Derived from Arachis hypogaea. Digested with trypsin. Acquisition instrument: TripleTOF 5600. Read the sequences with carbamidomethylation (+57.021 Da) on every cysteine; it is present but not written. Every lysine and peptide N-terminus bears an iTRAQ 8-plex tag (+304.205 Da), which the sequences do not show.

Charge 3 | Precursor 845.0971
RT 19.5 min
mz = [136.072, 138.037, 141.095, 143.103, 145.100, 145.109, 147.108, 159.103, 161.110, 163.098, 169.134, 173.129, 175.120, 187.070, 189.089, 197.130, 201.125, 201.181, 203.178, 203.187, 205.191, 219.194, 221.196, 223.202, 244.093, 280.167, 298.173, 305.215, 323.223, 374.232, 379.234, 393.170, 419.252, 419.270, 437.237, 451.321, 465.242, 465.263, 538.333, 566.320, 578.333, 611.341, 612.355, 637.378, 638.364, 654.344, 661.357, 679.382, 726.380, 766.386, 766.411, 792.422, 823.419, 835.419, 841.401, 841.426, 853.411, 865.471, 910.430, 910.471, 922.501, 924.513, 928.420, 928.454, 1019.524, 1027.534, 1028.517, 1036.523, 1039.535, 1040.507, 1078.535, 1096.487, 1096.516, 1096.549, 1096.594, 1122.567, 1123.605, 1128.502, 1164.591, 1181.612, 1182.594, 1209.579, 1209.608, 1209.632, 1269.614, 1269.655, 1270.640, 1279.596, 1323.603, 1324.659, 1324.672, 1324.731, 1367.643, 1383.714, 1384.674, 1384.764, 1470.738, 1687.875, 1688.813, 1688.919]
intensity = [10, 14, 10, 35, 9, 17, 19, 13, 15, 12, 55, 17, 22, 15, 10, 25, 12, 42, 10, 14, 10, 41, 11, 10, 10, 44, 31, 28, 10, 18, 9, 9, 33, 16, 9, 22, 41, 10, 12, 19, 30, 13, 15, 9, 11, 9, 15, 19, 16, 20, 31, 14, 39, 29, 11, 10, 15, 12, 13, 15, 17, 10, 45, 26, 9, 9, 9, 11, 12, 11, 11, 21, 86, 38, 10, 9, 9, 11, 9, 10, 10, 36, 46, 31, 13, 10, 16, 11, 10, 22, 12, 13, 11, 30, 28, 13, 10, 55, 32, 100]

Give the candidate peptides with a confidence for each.
1. CLTSSGEGLPVTVSDDCK [very strong]

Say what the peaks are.
y1+ 451.321
y2+ 611.341
y3+ 726.380
y4+ 841.401
y5+ 928.420
y9+ 1324.672
b1+ 465.242
b2+ 578.333
b3+ 679.382
b4+ 766.411
b6+ 910.471
b8+ 1096.516
b9+ 1209.608
y5-H2O+ 910.430
b3-H2O+ 661.357
b5-H2O+ 835.419
b8-H2O+ 1078.535
a9+ 1181.612
int GEG 244.093
intact tag 305.215